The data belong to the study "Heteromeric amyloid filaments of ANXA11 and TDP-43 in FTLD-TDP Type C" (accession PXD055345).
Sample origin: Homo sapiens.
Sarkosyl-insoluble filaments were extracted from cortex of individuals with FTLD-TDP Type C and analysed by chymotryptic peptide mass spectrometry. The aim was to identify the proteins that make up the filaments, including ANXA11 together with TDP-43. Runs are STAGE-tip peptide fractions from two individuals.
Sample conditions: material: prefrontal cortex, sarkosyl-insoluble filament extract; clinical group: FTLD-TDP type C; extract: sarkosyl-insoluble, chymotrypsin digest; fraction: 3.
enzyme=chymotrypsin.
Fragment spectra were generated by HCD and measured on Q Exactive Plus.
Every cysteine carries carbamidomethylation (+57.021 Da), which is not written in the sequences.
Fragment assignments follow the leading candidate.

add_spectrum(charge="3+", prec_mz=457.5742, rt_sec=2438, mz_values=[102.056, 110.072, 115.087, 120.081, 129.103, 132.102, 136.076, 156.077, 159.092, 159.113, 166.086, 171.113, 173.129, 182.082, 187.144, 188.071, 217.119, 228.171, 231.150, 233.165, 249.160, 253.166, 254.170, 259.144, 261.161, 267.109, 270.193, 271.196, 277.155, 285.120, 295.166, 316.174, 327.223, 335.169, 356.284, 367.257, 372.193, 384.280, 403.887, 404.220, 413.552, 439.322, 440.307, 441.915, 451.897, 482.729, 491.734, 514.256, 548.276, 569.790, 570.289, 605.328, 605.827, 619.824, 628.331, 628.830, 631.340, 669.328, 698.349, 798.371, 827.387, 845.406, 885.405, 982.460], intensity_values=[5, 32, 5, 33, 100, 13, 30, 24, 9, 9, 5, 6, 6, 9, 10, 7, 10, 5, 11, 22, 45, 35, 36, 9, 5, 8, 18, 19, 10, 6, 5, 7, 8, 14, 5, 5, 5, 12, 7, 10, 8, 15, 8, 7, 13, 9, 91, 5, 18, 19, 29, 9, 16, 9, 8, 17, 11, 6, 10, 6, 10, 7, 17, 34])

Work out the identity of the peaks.
491.734 is y8(2+), 982.460 is y8, 120.081 is Imm-F, 110.072 is Imm-H, 156.077 is y1, 548.276 is y9(2+), 885.405 is y7, 335.169 is y5(2+), 451.897 is p-NH3(3+), 698.349 is int PSELRD, 259.144 is b2-NH3, 482.729 is y8-H2O(2+), 267.109 is y2-H2O, 285.120 is y2, 669.328 is y5, 798.371 is y6, 102.056 is Imm-E

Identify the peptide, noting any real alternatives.
KFLPSELRDEH (prob. 0.99)